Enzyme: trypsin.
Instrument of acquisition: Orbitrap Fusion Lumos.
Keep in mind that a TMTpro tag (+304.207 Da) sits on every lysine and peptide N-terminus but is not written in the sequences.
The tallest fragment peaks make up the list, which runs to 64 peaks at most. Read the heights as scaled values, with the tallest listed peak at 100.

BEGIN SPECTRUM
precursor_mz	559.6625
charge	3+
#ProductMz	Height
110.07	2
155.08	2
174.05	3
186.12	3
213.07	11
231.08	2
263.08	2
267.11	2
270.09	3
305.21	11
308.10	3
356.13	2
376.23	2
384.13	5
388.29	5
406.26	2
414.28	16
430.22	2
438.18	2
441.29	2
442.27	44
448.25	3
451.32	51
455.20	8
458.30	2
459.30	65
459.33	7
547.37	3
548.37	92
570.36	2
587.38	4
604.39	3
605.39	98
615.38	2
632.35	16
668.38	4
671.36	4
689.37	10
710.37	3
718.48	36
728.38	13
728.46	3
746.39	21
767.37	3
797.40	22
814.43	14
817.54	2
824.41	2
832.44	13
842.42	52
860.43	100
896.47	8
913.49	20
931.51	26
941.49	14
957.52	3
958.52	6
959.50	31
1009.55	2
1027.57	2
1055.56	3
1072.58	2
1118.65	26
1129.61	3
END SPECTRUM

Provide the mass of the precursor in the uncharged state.
1675.966 Da = 3 × (m/z − 1.00728).

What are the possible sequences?
HW[Trp->Kynurenin]GGNVLGPK (90%)

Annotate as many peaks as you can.
860.43 b5, 605.39 y3, 548.37 y2, 842.42 b5-H2O, 451.32 y1, 442.27 b1, 718.48 y4, 959.50 b6, 931.51 a6, 746.39 b4, 414.28 a1, 632.35 b2, 941.49 b6-H2O, 832.44 a5, 728.38 b4-H2O, 305.21 intact tag, 689.37 b3, 587.38 y3-H2O, 671.36 b3-H2O, 1129.61 b8, 1055.56 b7-NH3, 110.07 imm(H), 1072.58 b7, 155.08 internal-GP, 817.54 y5

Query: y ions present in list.
y1, y2, y3, y4 and y5.

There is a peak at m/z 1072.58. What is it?
At m/z 1072.58 the ion is b7, which denotes the first 7 residues (HWGGNVL), charge 1+.

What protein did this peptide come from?
Large ribosomal subunit protein eL8 (Rpl7a, P12970), residues 236 to 245 (other genes whose proteins hold it: 1).

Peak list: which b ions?
b1, b2, b3, b4, b5, b6, b7 and b8.